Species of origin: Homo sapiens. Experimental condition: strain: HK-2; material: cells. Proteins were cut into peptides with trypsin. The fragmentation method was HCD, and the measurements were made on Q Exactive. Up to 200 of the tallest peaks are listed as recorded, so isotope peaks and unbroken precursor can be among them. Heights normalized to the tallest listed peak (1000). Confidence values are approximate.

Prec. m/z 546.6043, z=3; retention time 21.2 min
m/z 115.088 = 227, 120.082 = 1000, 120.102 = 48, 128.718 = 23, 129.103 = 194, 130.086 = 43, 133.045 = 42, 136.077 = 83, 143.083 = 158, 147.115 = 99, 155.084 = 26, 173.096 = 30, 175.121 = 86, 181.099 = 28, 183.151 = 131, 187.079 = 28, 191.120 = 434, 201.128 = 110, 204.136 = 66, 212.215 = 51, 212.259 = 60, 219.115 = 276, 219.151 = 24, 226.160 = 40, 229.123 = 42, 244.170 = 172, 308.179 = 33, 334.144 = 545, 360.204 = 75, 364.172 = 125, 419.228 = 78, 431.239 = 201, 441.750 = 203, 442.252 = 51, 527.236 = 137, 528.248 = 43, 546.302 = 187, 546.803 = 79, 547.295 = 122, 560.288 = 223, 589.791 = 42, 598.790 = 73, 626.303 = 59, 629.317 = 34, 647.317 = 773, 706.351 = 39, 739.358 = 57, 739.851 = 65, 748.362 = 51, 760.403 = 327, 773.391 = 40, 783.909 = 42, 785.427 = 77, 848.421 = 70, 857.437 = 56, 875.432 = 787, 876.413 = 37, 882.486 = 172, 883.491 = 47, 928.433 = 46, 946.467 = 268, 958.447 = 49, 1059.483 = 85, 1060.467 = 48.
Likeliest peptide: AAEGIHTGQFVYC[Carbamidomethyl]GK
Assignment confidence: 0.95
Chemical formula: C72H108N20O22S | Calculated monoisotopic mass: 1636.7668 Da | Error: +14.8 ppm | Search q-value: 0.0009 | Protein match: Large ribosomal subunit protein uL2 (RPL8, P62917) | Residues: 78-92 | Taxon: Homo sapiens | Neutral mass: 1636.791 Da
Matched peaks:
m/z 147.115: y1+
m/z 204.136: y2+
m/z 364.172: y3+
m/z 527.236: y4+
m/z 626.303: y5+
m/z 958.447: y8+
m/z 1059.483: y9+
m/z 598.790: y10++
m/z 748.362: y13++
m/z 143.083: b2+
m/z 129.103: y1-H2O+
m/z 130.086: y1-NH3+
m/z 589.791: y10-H2O++
m/z 739.358: y13-H2O++
m/z 739.851: y13-NH3++
m/z 629.317: b12-NH3++
m/z 115.088: a2+
m/z 120.082: imm F
m/z 133.045: imm C(cam)
m/z 136.077: imm Y